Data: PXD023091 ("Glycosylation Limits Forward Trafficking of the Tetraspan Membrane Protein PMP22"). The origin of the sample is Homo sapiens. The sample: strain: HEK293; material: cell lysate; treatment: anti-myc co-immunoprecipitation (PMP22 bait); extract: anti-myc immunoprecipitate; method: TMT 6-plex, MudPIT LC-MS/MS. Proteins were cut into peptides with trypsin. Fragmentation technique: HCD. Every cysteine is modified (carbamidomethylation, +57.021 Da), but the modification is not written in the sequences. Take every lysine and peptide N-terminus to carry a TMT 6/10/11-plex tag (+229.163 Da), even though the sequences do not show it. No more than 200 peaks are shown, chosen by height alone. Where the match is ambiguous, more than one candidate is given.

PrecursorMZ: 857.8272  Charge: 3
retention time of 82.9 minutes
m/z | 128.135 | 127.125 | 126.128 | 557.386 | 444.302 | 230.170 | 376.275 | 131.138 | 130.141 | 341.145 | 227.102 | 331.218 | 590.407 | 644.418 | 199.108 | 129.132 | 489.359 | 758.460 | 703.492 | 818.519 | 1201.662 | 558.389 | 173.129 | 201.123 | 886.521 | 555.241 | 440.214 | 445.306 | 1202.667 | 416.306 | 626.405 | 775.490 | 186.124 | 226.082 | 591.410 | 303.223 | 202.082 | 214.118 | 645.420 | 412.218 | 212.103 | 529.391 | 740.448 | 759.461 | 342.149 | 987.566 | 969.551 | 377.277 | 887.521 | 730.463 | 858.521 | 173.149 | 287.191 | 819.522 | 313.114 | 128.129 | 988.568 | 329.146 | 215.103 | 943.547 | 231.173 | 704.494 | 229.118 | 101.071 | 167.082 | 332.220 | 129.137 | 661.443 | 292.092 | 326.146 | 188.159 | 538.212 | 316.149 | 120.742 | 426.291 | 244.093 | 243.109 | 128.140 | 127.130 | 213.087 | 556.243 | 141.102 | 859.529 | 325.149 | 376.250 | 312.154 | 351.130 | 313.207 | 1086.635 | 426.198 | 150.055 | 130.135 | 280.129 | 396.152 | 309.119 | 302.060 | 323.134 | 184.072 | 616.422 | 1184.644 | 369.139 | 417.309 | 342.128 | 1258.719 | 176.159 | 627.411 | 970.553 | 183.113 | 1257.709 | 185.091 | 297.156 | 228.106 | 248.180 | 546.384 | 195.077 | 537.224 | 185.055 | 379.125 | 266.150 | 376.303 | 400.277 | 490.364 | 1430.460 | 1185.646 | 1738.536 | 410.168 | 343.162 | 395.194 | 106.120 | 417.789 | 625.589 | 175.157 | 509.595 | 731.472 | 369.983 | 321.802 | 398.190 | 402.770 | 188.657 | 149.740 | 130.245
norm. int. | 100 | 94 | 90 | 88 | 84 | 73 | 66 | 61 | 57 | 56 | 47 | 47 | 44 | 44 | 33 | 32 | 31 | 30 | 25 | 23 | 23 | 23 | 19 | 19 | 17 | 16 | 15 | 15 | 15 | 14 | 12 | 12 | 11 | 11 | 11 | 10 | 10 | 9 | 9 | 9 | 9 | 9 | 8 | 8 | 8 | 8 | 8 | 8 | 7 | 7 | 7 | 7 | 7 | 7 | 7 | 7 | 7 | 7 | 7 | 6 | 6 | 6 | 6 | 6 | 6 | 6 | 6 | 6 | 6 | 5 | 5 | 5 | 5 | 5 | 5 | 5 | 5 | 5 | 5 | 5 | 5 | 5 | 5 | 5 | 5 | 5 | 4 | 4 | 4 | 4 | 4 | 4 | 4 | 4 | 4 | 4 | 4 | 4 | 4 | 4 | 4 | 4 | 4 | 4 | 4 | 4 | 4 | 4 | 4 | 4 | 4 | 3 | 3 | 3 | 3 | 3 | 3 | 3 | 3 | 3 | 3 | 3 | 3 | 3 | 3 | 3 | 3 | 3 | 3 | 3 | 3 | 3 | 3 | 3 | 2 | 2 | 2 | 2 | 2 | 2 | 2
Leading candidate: TILSNQTVDIPENVDITLK
Match probability: 0.99
Could also be: none found
Molecular formula: C108[13C]8H197N25[15N]2O37
Calculated mass: 2570.4573 Da
Bonds covered: 14 of 18
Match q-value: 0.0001
Species: Homo sapiens
Measured neutral mass: 2570.460 Da
Ions assigned: immonium Q = 101.071 | tag reporter = 126.128 | tag reporter = 127.125 | tag reporter = 127.130 | tag reporter = 128.129 | tag reporter = 128.135 | tag reporter = 128.140 | tag reporter = 129.132 | tag reporter = 129.137 | tag reporter = 130.135 | tag reporter = 130.141 | tag reporter = 131.138 | int LS-CO = 173.129 | int LS-H2O = 183.113 | int SN-H2O = 184.072 | int NV-CO = 186.124 | int PE-CO = 199.108 | int LS = 201.123 | int SN = 202.082 | int NV = 214.118 | int VD = 215.103 | int EN-H2O = 226.082 | int PE = 227.102 | int PE M+1 = 228.106 | int DI = 229.118 | cleaved tag = 230.170 | cleaved tag M+1 = 231.173 | int NQ = 243.109 | int EN = 244.093 | y3-NH3++ = 287.191 | a1 = 303.223 | int TVD = 316.149 | int PEN-H2O = 323.134 | int ENV-H2O = 325.149 | int NVD = 329.146 | b1 = 331.218 | b1 M+1 = 332.220 | int PEN = 341.145 | int PEN M+1 = 342.149 | int ENV = 343.162 | y1 = 376.275 | y1 M+1 = 377.277 | a2 = 416.306 | a2 M+1 = 417.309 | b2-H2O = 426.291 | int PENV = 440.214 | b2 = 444.302 | b2 M+1 = 445.306 | y2 = 489.359 | y2 M+1 = 490.364 | a3 = 529.391 | int PENVD = 555.241 | int PENVD M+1 = 556.243 | b3 = 557.386 | b3 M+1 = 558.389 | y3 = 590.407 | y3 M+1 = 591.410 | a4 = 616.422 | b4-H2O = 626.405 | b4-H2O M+1 = 627.411 | b4 = 644.418 | b4 M+1 = 645.420 | y4 = 703.492 | y4 M+1 = 704.494 | a5 = 730.463 | a5 M+1 = 731.472 | b5-H2O = 740.448 | b5 = 758.460 | b5 M+1 = 759.461 | y5 = 818.519 | y5 M+1 = 819.522 | a6 = 858.521 | a6 M+1 = 859.529 | b6 = 886.521 | b6 M+1 = 887.521 | b7-H2O = 969.551 | b7-H2O M+1 = 970.553 | b7 = 987.566 | b7 M+1 = 988.568 | b8 = 1086.635 | b9-NH3 = 1184.644 | b9-NH3 M+1 = 1185.646 | b9 = 1201.662 | b9 M+1 = 1202.667